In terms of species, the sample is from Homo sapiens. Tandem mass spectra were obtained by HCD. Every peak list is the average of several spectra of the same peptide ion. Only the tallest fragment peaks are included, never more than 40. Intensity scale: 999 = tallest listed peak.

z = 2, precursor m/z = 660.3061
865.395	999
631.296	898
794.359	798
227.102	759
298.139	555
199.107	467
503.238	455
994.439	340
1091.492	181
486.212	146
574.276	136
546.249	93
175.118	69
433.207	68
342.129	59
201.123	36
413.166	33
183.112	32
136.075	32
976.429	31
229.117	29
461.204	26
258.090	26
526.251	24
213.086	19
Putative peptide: LDPEAYGAPC[+57.0215]AR, probability 99%
Molecular formula: C56H86N16O19S
Share of listed intensity explained: 98%
Assignments:
865.395 y8
631.296 y6
794.359 y7
227.102 int. PE
298.139 int. PEA
199.107 int. PE-CO
503.238 y4
994.439 y9
1091.492 y10
486.212 y4-NH3
574.276 y5
546.249 y10^2
175.118 y1
342.129 int. DPE
201.123 a2
413.166 int. DPEA
136.075 imm. Y
976.429 y9-H2O
229.117 b2
461.204 int. PEAY
258.090 int. PC[+57.0215]
526.251 b5
213.086 int. DP